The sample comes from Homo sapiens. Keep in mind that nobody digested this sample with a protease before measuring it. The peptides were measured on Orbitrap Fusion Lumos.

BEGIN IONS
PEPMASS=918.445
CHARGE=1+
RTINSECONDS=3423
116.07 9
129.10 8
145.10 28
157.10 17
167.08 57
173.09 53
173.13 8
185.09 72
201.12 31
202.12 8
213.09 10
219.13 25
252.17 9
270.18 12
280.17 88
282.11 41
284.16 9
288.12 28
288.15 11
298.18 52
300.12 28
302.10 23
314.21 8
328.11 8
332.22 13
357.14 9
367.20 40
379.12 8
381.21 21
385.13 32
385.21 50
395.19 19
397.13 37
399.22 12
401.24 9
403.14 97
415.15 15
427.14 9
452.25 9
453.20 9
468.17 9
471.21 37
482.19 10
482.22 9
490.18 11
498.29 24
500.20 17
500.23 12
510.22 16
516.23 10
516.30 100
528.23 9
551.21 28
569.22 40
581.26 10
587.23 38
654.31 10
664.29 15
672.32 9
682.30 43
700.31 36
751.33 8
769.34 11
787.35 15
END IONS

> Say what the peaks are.
219.13: y2, 332.22: y3, 516.30: y5, 173.09: b2, 288.12: b3, 403.14: b4, 500.20: b5, 587.23: b6, 700.31: b7, 787.35: b8, 201.12: y2-H2O, 314.21: y3-H2O, 401.24: y4-H2O, 498.29: y5-H2O, 385.13: b4-H2O, 482.19: b5-H2O, 569.22: b6-H2O, 682.30: b7-H2O, 769.34: b8-H2O, 145.10: a2, 672.32: a7, 280.17: int PSL-H2O, 282.11: int DPS-H2O, 288.15: int SLS, 298.18: int PSL, 300.12: int DPS, 302.10: int ADD, 328.11: int DDP, 385.21: int PSLS, 415.15: int DDPS

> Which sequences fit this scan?
TADDPSLSL
Posterior probability: 99%
Could also be: none in contention

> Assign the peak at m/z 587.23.
m/z 587.23 = b6; the first 6 residues (TADDPS), charge 1+.

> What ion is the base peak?
You are looking at y5 at m/z 516.30, which corresponds to the last 5 residues (PSLSL), charge 1+.

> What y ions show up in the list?
y2, y3 and y5.

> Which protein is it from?
Dolichyl-diphosphooligosaccharide--protein glycosyltransferase 48 kDa subunit (DDOST, P39656), residues 78 to 86.